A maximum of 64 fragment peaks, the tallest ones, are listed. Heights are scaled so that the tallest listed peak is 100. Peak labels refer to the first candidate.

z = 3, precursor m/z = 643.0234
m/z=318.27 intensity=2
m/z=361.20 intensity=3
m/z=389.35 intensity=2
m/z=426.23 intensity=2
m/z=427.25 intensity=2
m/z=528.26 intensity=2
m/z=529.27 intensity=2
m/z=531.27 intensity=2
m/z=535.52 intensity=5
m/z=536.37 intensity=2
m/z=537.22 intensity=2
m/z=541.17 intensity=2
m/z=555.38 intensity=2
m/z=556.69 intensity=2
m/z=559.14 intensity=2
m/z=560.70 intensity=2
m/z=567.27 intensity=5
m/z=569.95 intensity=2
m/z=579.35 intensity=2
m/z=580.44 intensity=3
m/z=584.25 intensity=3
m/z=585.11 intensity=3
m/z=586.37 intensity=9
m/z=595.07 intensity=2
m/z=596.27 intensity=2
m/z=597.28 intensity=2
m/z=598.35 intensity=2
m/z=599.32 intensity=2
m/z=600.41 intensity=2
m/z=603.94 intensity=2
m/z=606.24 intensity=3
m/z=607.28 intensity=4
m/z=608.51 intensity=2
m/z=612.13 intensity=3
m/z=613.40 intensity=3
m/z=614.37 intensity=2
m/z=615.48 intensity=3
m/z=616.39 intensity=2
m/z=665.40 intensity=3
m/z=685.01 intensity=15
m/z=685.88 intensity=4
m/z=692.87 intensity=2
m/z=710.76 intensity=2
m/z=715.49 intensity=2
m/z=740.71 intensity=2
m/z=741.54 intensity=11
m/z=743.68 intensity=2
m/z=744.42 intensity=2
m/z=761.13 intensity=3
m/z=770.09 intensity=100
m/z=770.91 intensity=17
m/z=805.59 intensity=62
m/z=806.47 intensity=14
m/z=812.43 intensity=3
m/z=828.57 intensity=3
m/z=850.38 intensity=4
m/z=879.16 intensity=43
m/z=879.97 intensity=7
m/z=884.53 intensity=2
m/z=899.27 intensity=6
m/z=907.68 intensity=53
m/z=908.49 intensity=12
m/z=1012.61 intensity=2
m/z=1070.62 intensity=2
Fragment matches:
- 665.40: y_6
- 812.43: y_7 +F
- 685.01: y_12²⁺
- 741.54: y_13²⁺ +L
- 770.09: y_14²⁺ +G
- 805.59: y_15²⁺ +A
- 879.16: y_16²⁺ +F
- 586.37: y_16³⁺
- 907.68: y_17²⁺ +G
Hits: {"LGFAGLVQEISFGTTK[+8.0142]DK[+8.0142]": "99%"}
Modified residues: a heavy SILAC label on K16 and a heavy SILAC label on K18; Chemical formula: C75[13C]12H139N17[15N]4O27; Calculated mass: 1926.0433 Da; Mass error: +2.6 ppm; Cleavages seen: 8 of 17; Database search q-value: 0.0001; Protein match: T-complex protein 1 subunit epsilon (CCT5, P48643); Precursor neutral mass: 1926.048 Da

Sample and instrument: Origin (species): Homo sapiens. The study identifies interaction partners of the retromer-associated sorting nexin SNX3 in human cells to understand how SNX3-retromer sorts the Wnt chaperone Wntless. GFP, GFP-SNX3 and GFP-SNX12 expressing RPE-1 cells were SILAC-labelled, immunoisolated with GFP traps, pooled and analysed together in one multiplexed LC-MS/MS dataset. Conditions of this sample: strain: RPE-1; material: cell lysate; extract: GFP nanotrap immunoprecipitation; silac channels: GFP (light), GFP-SNX3 (medium), GFP-SNX12 (heavy). Digestion: trypsin. Fragment spectra were generated by CID and measured on LTQ Orbitrap Velos. Fragments were measured at unit resolution, so match them within 0.5 m/z.